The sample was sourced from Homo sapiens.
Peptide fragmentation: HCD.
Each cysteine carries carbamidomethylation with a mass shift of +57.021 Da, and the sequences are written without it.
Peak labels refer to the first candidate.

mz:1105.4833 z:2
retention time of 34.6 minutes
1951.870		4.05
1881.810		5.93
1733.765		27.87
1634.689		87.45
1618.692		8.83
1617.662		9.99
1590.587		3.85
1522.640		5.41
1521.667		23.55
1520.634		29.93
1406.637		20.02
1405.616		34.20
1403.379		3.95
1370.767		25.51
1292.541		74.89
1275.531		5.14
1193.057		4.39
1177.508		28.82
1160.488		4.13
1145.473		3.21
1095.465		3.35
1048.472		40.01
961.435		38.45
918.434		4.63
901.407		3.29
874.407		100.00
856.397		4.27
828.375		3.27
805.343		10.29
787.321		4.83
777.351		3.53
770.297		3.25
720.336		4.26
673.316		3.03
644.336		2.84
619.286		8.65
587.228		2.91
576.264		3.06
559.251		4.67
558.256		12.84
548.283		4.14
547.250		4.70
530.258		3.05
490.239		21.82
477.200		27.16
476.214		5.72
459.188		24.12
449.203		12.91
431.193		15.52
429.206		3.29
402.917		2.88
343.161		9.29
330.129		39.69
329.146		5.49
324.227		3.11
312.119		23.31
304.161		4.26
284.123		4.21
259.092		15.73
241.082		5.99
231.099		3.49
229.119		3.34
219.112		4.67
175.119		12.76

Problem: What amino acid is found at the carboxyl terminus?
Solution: R, that is, arginine.

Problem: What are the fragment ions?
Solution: y1 (175.119) | int AF (219.112) | int DI (229.119) | a2 (231.099) | b2-H2O (241.082) | b2 (259.092) | y2 (304.161) | b3-H2O (312.119) | int VND (329.146) | b3 (330.129) | int NDI (343.161) | a4 (449.203) | b4-H2O (459.188) | int FVND (476.214) | b4 (477.200) | y3 (490.239) | b5-H2O (558.256) | b5 (576.264) | y4 (619.286) | y5 (720.336) | y6 (777.351) | b7-H2O (787.321) | b7 (805.343) | y7-H2O (856.397) | y7 (874.407) | b8-NH3 (901.407) | b8 (918.434) | y8 (961.435) | y9 (1048.472) | b10-NH3 (1145.473) | y10-NH3 (1160.488) | y10 (1177.508) | y11-NH3 (1275.531) | y11 (1292.541) | y12 (1405.616) | y13 (1520.634) | y14-NH3 (1617.662) | y14 (1634.689) | y15 (1733.765) | y17 (1951.870)

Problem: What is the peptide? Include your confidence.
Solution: EEAFVNDIDESSPGTEWER
P(correct): 99%
Not ruled out: none

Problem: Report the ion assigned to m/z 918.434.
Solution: The peak at m/z 918.434 is b8: the first 8 residues (EEAFVNDI), charge 1+.

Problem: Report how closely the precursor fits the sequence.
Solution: Calculation gives m/z 1105.4796, hence an error of +3.3 ppm.

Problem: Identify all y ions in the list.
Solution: y1, y2, y3, y4, y5, y6, y7, y8, y9, y10, y11, y12, y13, y14, y15 and y17.